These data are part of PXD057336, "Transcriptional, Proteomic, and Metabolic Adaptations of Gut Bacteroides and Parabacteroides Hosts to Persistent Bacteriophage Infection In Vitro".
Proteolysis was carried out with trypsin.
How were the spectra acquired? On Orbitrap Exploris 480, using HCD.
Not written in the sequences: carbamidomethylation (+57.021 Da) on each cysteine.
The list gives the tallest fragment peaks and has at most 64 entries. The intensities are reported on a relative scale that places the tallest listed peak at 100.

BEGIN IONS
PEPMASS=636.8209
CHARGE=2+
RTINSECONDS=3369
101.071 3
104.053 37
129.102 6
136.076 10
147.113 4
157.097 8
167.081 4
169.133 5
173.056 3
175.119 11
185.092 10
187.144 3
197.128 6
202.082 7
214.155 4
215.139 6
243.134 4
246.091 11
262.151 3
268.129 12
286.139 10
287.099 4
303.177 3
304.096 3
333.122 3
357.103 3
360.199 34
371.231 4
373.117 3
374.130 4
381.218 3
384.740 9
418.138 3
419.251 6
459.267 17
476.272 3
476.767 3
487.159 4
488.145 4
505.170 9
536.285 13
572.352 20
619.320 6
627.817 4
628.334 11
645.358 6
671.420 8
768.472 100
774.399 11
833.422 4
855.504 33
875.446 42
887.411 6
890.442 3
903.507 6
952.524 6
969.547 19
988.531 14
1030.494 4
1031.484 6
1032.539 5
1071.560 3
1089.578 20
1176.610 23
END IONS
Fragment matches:
mz,ion
175.119,y1
303.177,y3
360.199,y4
459.267,y5
572.352,y6
671.420,y7
768.472,y8
384.740,y8(2+)
855.504,y9
969.547,y10
173.056,b2
304.096,b3
418.138,b4
505.170,b5
419.251,y9-H2O(2+)
952.524,y10-NH3
476.272,y10-H2O(2+)
476.767,y10-NH3(2+)
487.159,b5-H2O
488.145,b5-NH3
627.817,precursor-H2O(2+)
129.102,int(VG-CO)
157.097,int(VG)
167.081,int(SP-H2O)
169.133,int(PV-CO)
185.092,int(SP)
197.128,int(PV)
202.082,int(NS)
246.091,int(MN)
333.122,int(MNS)
104.053,imm. M
Top hit: GDMNSPVLVGGAR
Posterior probability: 99%
Modified residues: none | Molecular formula: C52H89N17O18S | Calculated monoisotopic mass: 1271.6292 Da | Precursor error: -1.5 ppm | Matched intensity: 60% | Bond coverage: 10 of 12 | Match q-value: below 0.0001 | Precursor neutral mass: 1271.627 Da